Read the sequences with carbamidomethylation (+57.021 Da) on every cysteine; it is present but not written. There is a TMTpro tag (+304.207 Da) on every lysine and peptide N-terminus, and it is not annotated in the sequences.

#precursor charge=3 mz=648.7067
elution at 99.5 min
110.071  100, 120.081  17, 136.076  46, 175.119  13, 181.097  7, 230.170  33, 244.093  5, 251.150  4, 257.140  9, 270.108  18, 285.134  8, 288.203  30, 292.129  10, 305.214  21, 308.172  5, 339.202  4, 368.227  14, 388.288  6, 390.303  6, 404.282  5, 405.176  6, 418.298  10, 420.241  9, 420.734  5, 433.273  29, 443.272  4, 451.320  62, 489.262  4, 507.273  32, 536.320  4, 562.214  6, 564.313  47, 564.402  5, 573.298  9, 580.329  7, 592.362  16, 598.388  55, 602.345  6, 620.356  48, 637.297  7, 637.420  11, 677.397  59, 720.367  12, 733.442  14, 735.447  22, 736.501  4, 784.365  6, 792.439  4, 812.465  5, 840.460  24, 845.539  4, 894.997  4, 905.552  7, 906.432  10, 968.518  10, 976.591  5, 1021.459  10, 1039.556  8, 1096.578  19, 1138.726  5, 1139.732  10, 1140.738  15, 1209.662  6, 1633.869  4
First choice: QMLYQAGLHFK
Certainty: 0.99
Modifications: only the fixed ones; Formula: C78[13C]14H144N18[15N]4O21S; Theoretical neutral mass: 1943.0948 Da; Mass error: +1.8 ppm; Share of listed intensity explained: 59%; Bonds covered: 10 of 10; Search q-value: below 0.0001; Source protein: Beta-mannosidase (MANBA, O00462); Position in protein: 594-604; Measured neutral mass: 1943.098 Da
Peak assignments:
- 110.071: H immonium
- 120.081: F immonium
- 136.076: Y immonium
- 251.150: LH internal
- 257.140: HF-CO internal
- 285.134: HF internal
- 292.129: YQ internal
- 305.214: tag ion
- 308.172: GLH internal
- 368.227: y3^2
- 433.273: b1
- 451.320: y1
- 536.320: a2
- 564.313: b2
- 598.388: y2
- 677.397: b3
- 735.447: y3
- 812.465: a4
- 840.460: b4
- 905.552: y5
- 968.518: b5
- 976.591: y6
- 1039.556: b6
- 1096.578: b7
- 1209.662: b8
Probable second peptide in the scan: DSLLQDGEFSM[Oxidation]DLR (3+), giving y1 175.119, y2 288.203, b2 507.273, b3 620.356, y5 637.297, b4 733.442, y6 784.365

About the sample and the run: Species: Homo sapiens. Proteins were digested with trypsin. Data were collected with HCD fragmentation on Orbitrap Exploris 480.